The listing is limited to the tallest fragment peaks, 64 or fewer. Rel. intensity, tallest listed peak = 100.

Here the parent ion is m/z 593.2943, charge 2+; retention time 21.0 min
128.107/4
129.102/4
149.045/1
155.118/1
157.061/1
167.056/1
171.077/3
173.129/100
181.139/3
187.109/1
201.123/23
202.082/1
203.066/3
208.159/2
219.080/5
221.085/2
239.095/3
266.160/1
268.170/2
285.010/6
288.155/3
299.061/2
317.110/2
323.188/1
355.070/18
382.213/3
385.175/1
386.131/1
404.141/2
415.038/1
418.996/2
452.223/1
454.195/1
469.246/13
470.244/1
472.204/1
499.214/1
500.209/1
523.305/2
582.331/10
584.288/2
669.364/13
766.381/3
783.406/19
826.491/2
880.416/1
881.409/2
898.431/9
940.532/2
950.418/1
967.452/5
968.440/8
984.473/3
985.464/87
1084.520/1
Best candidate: TVSDNSLSNSR(+6) 0.99
Mods: a heavy SILAC label on R11; Elemental formula: C39[13C]6H78N16O21; Intensity explained: 80%; Bond coverage: 9 of 10; Source protein: Formin-binding protein 1 (FNBP1, Q96RU3); Residues: 294-304; Taxon: Homo sapiens
Fragment annotation: 173.129: a2; 985.464: y9; 201.123: b2; 783.406: y7; 669.364: y6; 469.246: y4; 582.331: y5; 898.431: y8; 968.440: y9-NH3; 967.452: y9-H2O; 766.381: y7-NH3; 288.155: b3; 382.213: y3; 203.066: int SD; 181.139: y1; 881.409: y8-NH3; 317.110: int SDN; 404.141: int SDNS; 268.170: y2; 584.288: parent-H2O^2+; 452.223: y4-NH3; 385.175: b4-H2O; 187.109: int VS; 880.416: y8-H2O; 499.214: b5-H2O; 202.082: int NS

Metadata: The sample originates from Homo sapiens. Sample conditions: strain: HAP1; material: cells; dose: 5 µM; time: 4 hours; extract: diGly (ubiquitin remnant) peptide enrichment. Enzymatic digestion was performed using trypsin. MS2 spectra: HCD, acquired on Q Exactive Plus.